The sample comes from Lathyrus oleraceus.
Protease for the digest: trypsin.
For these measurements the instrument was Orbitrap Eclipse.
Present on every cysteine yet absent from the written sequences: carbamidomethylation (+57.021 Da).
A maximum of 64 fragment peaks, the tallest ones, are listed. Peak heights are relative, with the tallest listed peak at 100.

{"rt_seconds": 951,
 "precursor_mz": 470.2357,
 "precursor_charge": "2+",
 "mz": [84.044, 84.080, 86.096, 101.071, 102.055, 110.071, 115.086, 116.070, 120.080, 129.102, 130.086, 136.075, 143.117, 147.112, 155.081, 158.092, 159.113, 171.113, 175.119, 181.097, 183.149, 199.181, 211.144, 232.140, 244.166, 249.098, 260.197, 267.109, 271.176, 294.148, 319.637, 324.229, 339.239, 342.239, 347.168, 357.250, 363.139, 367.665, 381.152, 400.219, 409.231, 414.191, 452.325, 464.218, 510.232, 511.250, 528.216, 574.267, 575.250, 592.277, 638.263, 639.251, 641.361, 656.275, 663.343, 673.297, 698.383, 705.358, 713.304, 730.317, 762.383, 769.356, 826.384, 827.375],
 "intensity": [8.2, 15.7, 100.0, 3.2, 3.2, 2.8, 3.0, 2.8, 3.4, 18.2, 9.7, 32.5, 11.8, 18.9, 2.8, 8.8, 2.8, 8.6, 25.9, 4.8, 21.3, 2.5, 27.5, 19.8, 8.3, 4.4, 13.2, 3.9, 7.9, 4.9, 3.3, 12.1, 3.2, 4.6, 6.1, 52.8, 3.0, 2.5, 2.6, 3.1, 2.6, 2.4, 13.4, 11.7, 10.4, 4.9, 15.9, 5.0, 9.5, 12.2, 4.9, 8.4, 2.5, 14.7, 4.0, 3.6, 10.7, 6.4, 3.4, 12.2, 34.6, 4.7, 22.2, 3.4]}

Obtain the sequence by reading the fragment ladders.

For the precursor at m/z 470.2357 in charge state 2+, the neutral mass is 938.457 Da.

The y-ion series, read from the C-terminus, with a start of 19.018 (water plus a proton):
y1 147.112: +128.094 = K
y2 294.148: +147.036 = M(+15.99)
y4 528.216: +234.068 = tentatively M(+15.99) + S, order unknown
y5 656.275: +128.059 = Q
y6 769.356: +113.081 = L/I
y7 826.384: +57.028 = G
MH+ - last y ion: 113.08 = L/I

What the steps support is LGLQ(234.068 Da)M[Oxidation]K; they leave the rest open. Read L as L or I.

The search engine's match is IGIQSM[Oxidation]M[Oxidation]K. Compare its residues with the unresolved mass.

234.068: SM[Oxidation], 234.067 by calculation
The whole peptide comes to 938.457 Da, against 938.457 measured.

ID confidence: near certain
Assigned peaks:
147.112: y1
294.148: y2
528.216: y4
656.275: y5
769.356: y6
826.384: y7
171.113: b2
129.102: y1-H2O
130.086: y1-NH3
464.218: y4-CH4SO
592.277: y5-CH4SO
638.263: y5-H2O
639.251: y5-NH3
319.637: y5-H2O 2+
705.358: y6-CH4SO
762.383: y7-CH4SO
143.117: a2
84.044: imm(Q-NH3)
84.080: imm(K-NH3)
86.096: imm(L/I)
101.071: imm(Q)